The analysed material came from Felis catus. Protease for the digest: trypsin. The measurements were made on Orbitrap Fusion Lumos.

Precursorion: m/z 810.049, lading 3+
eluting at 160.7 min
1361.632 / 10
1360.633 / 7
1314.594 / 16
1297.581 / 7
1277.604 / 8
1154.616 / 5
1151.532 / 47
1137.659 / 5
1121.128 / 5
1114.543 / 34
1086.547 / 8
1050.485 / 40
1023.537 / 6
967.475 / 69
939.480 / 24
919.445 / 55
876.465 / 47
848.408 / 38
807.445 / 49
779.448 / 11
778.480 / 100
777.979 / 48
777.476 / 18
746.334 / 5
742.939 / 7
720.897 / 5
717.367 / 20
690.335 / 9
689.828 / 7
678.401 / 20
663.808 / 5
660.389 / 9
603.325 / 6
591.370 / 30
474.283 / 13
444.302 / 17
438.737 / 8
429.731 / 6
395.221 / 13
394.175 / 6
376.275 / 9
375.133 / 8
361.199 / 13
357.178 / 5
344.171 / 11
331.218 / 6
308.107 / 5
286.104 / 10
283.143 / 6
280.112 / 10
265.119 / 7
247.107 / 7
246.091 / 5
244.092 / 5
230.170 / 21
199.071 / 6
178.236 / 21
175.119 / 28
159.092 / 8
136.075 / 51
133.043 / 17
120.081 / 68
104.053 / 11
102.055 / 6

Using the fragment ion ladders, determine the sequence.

The precursor at m/z 810.049 with charge 3+ has a neutral mass of 2427.125 Da.

The y ladder begins at 19.018 (water plus a proton) and is read from the C-terminus:
y1 175.119: +156.101 = R
y2 361.199: +186.080 = W
y3 474.283: +113.084 = L/I
y4 603.325: +129.042 = E
y5 717.367: +114.042 = N
y6 848.408: +131.041 = M
y7 919.445: +71.037 = A
y8 1050.485: +131.040 = M
y9 1151.532: +101.047 = T
y10 1314.594: +163.062 = Y
From: last y ion; to: whole peptide (MH+); difference: 1113.54 = a gap (residues unknown)

Series: b; read from: N-terminus; start: a proton (1.007):
b1 331.218: +330.211 = T with the terminal +229.16
b2 444.302: +113.084 = L/I
b3 591.370: +147.068 = F
b4 678.401: +87.031 = S
b5 807.445: +129.044 = E
b6 967.475: +160.030 = C(+57.02)
b7 1114.543: +147.068 = F
b8 1277.604: +163.061 = Y

Result: [+229.1629]-TIFSEC[+57.0215]FYTMAMNELWR, 2427.126 Da (calculated). The ladders do not distinguish L from I.

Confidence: near certain
Annotation: 175.119 -> y1; 361.199 -> y2; 474.283 -> y3; 603.325 -> y4; 717.367 -> y5; 848.408 -> y6; 919.445 -> y7; 1050.485 -> y8; 1151.532 -> y9; 1314.594 -> y10; 331.218 -> b1; 444.302 -> b2; 591.370 -> b3; 678.401 -> b4; 807.445 -> b5; 967.475 -> b6; 1114.543 -> b7; 1277.604 -> b8; 344.171 -> y2-NH3; 1297.581 -> y10-NH3; 660.389 -> b4-H2O; 1360.633 -> b9-H2O; 779.448 -> a5; 939.480 -> a6; 1086.547 -> a7; 244.092 -> int NE; 246.091 -> int MN; 247.107 -> int YT-H2O; 265.119 -> int YT; 280.112 -> int C[+57.0215]F-CO; 308.107 -> int C[+57.0215]F; 357.178 -> int NEL; 375.133 -> int MNE; 102.055 -> Imm-E; 104.053 -> Imm-M; 120.081 -> Imm-F; 133.043 -> Imm-C(cam); 136.075 -> Imm-Y; 159.092 -> Imm-W; 230.170 -> intact tag; 1361.632 -> b9-H2O 13C